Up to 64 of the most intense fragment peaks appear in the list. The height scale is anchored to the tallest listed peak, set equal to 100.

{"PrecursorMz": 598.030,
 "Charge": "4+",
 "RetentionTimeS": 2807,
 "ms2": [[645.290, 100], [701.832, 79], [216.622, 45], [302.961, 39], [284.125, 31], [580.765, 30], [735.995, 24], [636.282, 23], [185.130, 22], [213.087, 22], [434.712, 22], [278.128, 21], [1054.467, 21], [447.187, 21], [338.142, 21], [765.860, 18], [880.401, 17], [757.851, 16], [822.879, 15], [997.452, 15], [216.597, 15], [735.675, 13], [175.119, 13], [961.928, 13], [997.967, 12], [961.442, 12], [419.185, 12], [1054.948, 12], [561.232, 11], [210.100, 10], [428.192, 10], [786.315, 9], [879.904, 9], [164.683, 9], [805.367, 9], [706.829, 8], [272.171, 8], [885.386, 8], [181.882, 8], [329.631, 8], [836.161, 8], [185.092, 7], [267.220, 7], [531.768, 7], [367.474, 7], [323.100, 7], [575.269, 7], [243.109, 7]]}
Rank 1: LAPDAYNNQIEYEHRAPECR (confidence 99%)
Modifications: none | Formula: C102H153N31O34S | Bond coverage: 14 of 19 | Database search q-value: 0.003 | Protein match: Methylcytosine dioxygenase TET2 (TET2, Q6N021) | Residues: 1340-1359 | Measured neutral mass: 2388.091 Da | Stretches of unproven order: L1-A2, D4-A5, H14-R15, A16-E18
Identified fragments: y_1 +R = 175.119, y_2 +C = 278.128, y_5 +APE = 575.269, y_7^2 +HR = 434.712, y_8 +E = 997.452, y_9^2 +Y = 580.765, y_10^2 +E = 645.290, y_11^2 +I = 701.832, y_12^2 +Q = 765.860, y_13^2 +N = 822.879, y_14^2 +N = 879.904, y_15^2 +Y = 961.442, y_17^2 +DA = 1054.467, y_18^3 +P = 735.675, b_2 +LA = 185.130, y_10-18^2 = 636.282, internal-PD-28 = 185.092, internal-PD = 213.087, internal-NQ = 243.109, internal-APD = 284.125, internal-PDAY = 447.187, internal-PDAYN = 561.232, y_14^2 isotope = 880.401

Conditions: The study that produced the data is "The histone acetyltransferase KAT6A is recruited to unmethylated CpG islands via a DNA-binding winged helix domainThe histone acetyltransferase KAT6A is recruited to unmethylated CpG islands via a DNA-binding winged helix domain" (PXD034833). Organism(s): Homo sapiens. Recorded for this sample: strain: HEK293; material: cells; extract: FLAG immunoprecipitation. Digestion: trypsin. MS2 spectra: HCD, acquired on Q Exactive HF.